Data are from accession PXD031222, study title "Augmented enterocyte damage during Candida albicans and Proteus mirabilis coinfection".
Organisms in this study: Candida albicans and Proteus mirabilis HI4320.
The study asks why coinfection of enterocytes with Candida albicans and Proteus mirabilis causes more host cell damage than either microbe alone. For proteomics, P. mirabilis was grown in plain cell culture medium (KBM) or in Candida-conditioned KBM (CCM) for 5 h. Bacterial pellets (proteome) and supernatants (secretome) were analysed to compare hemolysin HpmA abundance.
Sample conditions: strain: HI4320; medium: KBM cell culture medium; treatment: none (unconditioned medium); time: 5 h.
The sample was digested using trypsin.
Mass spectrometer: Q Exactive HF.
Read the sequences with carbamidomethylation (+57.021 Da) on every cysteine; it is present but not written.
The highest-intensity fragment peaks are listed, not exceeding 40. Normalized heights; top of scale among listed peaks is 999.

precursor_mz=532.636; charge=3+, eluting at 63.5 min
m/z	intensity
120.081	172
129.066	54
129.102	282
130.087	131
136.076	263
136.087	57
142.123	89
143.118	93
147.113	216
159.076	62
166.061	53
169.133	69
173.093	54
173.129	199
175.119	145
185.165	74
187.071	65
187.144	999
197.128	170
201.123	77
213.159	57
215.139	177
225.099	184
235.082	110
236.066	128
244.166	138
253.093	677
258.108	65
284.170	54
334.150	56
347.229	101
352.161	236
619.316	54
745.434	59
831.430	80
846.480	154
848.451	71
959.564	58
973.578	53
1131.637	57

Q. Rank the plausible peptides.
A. DHVLTALTTRPFPK
Match probability: 0.99
Other contenders: none close

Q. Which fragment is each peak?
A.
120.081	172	Imm-F
129.066	54	n/a
129.102	282	y1-H2O
130.087	131	y1-NH3
136.076	263	n/a
136.087	57	n/a
142.123	89	n/a
143.118	93	n/a
147.113	216	y1
159.076	62	n/a
166.061	53	n/a
169.133	69	n/a
173.093	54	n/a
173.129	199	n/a
175.119	145	n/a
185.165	74	n/a
187.071	65	n/a
187.144	999	n/a
197.128	170	n/a
201.123	77	n/a
213.159	57	n/a
215.139	177	n/a
225.099	184	a2
235.082	110	b2-H2O
236.066	128	n/a
244.166	138	y2
253.093	677	b2
258.108	65	n/a
284.170	54	n/a
334.150	56	b3-H2O
347.229	101	n/a
352.161	236	b3
619.316	54	b6-H2O
745.434	59	y6
831.430	80	n/a
846.480	154	y7
848.451	71	n/a
959.564	58	y8
973.578	53	n/a
1131.637	57	n/a

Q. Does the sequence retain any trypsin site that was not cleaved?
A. Missed cleavages: none.

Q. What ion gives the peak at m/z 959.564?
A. m/z 959.564 is identified as y8, representing the last 8 residues (LTTRPFPK), charge 1+.

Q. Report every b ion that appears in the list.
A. b2 and b3.